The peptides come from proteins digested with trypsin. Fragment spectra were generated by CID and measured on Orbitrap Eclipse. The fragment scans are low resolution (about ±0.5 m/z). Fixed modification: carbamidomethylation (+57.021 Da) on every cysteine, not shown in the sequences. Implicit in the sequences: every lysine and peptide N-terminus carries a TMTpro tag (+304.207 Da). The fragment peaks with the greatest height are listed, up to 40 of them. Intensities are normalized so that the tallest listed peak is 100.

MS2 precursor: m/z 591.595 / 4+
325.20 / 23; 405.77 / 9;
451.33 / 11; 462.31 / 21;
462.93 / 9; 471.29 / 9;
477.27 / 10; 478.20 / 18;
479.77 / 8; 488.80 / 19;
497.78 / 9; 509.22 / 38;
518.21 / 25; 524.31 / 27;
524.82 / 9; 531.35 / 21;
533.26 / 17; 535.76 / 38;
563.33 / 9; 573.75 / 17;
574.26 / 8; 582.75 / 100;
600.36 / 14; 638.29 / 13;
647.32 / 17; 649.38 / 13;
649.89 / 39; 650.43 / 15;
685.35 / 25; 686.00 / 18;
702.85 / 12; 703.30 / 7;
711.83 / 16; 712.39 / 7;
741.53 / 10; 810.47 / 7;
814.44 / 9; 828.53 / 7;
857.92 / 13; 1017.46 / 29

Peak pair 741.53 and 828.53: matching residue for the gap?
Difference 87.00, in line with serine (S) (residue mass 87.03).

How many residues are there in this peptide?
Peptide length = 16 residues.

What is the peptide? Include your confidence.
LLPLSLEEVAEESPTK
ID confidence: confident, 99%

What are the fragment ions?
325.20 is y(3)++; 451.33 is y(1); 497.78 is y(6)++; 531.35 is b(2); 533.26 is y(7)++; 535.76 is b(7)++; 582.75 is y(8)++; 600.36 is b(8)++ or a(3); 647.32 is y(9)++; 649.38 is y(3); 649.89 is b(9)++; 685.35 is b(10)++; 711.83 is y(10)++; 741.53 is b(4); 810.47 is b(5)-H2O; 814.44 is b(12)++; 828.53 is b(5); 857.92 is b(13)++

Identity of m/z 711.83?
Ion: y(10)++. m/z: 711.83. Corresponds to the last 10 residues (EEVAEESPTK), charge 2+.

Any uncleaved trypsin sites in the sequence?
No site was missed.

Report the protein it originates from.
ATP synthase gamma chain (atpG, A0A291QG19), residues 193 to 208.